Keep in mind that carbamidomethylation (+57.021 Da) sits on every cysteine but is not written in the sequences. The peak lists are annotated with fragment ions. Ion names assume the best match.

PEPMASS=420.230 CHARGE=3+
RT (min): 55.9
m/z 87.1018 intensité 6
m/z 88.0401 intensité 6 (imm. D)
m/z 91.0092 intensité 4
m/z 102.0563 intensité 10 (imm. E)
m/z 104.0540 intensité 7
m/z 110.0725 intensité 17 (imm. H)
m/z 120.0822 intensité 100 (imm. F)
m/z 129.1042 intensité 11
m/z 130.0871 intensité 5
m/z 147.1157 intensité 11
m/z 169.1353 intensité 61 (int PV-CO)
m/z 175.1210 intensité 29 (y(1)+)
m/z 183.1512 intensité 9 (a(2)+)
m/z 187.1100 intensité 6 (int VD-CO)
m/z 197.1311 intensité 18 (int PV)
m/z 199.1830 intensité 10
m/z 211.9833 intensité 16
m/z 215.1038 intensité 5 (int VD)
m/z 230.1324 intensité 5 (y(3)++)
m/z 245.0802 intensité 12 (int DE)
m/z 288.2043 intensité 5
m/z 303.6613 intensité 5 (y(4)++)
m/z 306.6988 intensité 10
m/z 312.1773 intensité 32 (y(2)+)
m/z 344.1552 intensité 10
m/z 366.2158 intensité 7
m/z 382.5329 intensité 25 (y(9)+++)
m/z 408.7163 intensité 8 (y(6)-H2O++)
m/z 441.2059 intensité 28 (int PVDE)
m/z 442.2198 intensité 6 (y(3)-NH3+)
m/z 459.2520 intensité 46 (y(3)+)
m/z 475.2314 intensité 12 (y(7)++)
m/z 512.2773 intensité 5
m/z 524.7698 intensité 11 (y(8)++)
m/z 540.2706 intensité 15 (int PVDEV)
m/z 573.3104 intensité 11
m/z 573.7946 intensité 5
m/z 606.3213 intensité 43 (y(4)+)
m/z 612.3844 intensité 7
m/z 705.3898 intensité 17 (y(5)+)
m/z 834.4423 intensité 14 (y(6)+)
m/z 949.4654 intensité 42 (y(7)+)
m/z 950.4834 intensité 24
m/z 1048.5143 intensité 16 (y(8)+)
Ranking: {"IPVDEVFFHR": "99%"}
Calculated mass: 1257.6506 Da; Matched intensity: 79%; Backbone bonds with an ion: 9 of 9; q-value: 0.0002; Protein match: CCAAT/enhancer-binding protein zeta (CEBPZ, Q03701); Taxon: Homo sapiens; Precursor neutral mass: 1257.668 Da; Specificity: one end was not made by the enzyme; Residues the ladder does not order: none

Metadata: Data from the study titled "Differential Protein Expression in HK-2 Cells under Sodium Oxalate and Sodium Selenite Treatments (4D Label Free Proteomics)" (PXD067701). Sampled organism(s): Homo sapiens. The sample: strain: HK-2; material: cells; treatment: sodium oxalate. The peptides result from digestion with trypsin. Precursors were fragmented using HCD; instrument: Q Exactive.